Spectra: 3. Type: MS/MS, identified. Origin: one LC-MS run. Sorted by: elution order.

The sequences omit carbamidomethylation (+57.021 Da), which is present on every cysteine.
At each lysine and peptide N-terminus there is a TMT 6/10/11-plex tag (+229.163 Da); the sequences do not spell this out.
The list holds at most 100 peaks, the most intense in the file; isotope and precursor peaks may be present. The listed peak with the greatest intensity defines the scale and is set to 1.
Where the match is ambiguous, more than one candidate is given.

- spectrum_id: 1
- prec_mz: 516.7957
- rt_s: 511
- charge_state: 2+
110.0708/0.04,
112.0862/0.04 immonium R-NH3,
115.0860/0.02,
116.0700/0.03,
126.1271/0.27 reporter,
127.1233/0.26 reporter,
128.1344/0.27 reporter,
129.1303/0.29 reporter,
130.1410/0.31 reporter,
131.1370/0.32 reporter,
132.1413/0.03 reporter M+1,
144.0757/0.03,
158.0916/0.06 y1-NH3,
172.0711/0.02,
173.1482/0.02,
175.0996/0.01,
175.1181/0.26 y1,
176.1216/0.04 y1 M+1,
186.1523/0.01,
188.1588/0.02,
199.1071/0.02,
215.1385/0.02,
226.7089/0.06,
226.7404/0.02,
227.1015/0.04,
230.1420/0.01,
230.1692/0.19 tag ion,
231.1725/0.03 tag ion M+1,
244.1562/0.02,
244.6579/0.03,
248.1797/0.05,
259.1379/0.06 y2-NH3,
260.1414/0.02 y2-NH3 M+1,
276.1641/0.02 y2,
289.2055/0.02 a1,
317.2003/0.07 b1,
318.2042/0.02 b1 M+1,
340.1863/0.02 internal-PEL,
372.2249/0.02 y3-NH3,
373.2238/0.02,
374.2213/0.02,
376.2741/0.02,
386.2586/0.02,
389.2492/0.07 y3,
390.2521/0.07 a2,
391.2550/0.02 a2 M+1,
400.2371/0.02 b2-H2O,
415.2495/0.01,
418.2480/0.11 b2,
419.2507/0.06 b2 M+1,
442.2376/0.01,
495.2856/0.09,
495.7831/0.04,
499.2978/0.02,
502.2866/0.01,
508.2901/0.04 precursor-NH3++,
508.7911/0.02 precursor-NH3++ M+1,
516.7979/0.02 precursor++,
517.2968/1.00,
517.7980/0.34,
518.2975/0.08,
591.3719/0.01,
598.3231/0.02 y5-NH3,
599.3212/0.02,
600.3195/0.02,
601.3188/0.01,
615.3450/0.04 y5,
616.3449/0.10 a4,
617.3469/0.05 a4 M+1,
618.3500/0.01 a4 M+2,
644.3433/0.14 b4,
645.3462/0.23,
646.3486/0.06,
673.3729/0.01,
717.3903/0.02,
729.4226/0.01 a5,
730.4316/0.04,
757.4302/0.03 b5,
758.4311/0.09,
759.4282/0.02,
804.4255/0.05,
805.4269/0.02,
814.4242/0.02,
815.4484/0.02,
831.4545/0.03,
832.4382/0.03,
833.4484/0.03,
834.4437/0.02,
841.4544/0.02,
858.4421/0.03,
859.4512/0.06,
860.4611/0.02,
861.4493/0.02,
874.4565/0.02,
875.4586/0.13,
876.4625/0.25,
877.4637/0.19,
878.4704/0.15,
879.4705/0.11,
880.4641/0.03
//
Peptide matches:
1) STPELTR | 99%
Cleavages seen: 5 of 6

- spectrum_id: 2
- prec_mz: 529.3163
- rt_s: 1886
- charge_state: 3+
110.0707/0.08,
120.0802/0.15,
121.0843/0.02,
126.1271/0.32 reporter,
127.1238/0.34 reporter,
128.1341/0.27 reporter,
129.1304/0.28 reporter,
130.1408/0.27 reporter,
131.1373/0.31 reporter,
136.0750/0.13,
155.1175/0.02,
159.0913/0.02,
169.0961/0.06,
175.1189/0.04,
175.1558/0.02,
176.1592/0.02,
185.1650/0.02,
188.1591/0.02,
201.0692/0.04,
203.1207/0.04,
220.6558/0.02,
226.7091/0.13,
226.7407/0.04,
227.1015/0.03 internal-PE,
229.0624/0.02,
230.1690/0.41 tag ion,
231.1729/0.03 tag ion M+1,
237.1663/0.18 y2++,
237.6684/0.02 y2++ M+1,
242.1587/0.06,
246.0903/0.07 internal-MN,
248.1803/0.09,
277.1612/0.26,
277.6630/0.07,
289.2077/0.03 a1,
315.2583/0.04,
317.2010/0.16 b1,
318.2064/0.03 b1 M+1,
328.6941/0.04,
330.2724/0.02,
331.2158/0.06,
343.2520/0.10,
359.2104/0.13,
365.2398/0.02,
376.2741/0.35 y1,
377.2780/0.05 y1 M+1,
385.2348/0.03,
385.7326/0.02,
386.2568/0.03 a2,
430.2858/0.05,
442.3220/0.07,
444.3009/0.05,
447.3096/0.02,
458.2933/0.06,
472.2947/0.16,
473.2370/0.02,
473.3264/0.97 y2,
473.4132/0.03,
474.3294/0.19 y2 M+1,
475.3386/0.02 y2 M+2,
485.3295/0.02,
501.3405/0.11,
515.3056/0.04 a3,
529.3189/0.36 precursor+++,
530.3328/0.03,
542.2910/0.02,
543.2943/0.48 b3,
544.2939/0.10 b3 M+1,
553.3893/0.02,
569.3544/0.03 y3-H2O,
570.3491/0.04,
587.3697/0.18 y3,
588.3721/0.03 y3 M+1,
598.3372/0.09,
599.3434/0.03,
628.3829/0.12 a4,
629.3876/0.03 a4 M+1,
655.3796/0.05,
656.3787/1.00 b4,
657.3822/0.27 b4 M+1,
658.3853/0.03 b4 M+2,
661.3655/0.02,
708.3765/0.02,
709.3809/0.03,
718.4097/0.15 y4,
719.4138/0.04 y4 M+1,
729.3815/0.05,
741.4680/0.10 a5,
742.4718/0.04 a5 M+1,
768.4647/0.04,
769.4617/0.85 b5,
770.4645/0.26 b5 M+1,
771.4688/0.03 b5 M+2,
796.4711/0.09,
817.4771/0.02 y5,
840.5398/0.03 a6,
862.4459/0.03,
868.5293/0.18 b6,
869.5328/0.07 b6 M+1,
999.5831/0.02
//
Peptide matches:
1) SPELLVMNPK | 99%
Cleavages seen: 8 of 9

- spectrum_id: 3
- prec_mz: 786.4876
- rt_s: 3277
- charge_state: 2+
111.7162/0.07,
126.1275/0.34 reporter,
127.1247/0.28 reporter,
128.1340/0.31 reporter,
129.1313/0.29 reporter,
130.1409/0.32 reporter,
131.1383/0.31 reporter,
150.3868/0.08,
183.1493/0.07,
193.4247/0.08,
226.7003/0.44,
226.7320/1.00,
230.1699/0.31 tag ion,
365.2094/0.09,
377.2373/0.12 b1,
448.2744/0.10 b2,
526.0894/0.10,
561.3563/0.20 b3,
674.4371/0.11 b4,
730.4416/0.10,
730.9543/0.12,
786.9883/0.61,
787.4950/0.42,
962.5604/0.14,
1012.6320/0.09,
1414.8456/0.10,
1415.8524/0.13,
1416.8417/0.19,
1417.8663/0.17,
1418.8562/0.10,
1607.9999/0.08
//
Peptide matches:
1) FALLTGELRPLI | 90%
Cleavages seen: 4 of 11

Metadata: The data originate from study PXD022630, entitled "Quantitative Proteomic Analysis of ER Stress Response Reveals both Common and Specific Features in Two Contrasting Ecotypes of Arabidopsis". Material from Arabidopsis thaliana was analysed. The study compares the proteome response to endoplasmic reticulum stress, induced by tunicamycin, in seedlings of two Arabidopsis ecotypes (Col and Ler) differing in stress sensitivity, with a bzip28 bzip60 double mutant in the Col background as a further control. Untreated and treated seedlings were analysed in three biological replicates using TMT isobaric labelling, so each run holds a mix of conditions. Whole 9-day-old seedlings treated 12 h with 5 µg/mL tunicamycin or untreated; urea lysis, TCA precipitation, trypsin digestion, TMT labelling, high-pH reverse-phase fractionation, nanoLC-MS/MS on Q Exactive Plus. Experimental condition: material: whole seedlings. The digest was prepared with trypsin. The fragmentation method was HCD.